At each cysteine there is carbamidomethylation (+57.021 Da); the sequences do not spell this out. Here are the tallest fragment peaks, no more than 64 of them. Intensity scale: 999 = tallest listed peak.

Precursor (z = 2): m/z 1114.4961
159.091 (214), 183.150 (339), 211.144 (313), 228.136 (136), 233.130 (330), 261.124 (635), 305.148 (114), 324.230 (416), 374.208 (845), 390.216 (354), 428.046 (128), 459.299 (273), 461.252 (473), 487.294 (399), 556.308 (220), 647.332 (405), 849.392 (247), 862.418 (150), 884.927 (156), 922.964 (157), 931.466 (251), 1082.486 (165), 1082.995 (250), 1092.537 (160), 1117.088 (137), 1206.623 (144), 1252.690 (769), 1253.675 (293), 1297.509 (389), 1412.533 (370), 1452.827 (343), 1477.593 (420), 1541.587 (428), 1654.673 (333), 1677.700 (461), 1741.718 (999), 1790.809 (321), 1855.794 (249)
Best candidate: YPIISIEDGM[Oxidation]DESDWAGWK (near certain)
Modifications: oxidation on M10
Chemical formula: C100H142N22O34S
Monoisotopic mass: 2226.9780 Da
Intensity explained: 71%
Bond coverage: 11 of 18
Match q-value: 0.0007
Measured neutral mass: 2226.978 Da
Order taken from the database: Y1-P2, G9-E12, S13-D14, G17-K19
Peaks accounted for: 390.22 [y(3)], 461.25 [y(4)], 647.33 [y(5)], 849.39 [y(7)], 1297.51 [y(11)], 1412.53 [y(12)], 1541.59 [y(13)], 1654.67 [y(14)], 1741.72 [y(15)], 261.12 [b(2)], 374.21 [b(3)], 487.29 [b(4)], 931.47 [b(8)], 1477.59 [y(13)-CH4SO], 1677.70 [y(15)-CH4SO], 556.31 [b(5)-H2O], 233.13 [a(2)], 459.30 [a(4)], 183.15 [int. PI-CO], 211.14 [int. PI], 324.23 [int. PII], 159.09 [imm(W)]

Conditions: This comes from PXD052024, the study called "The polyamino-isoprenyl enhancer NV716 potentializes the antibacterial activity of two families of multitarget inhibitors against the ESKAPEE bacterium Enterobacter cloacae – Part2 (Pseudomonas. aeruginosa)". Sample source (organism): Pseudomonas aeruginosa BWHPSA046. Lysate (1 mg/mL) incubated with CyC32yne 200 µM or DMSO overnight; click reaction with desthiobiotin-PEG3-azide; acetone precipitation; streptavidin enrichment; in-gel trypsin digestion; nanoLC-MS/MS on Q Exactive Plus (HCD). Sample conditions: strain: PAO1; material: total cell lysate; extract: streptavidin enrichment of desthiobiotin-clicked proteins. Digestion enzyme: trypsin. Acquisition was done on Q Exactive Plus. Fragment m/z values are singly charged equivalents where a charge could be assigned, and as recorded otherwise.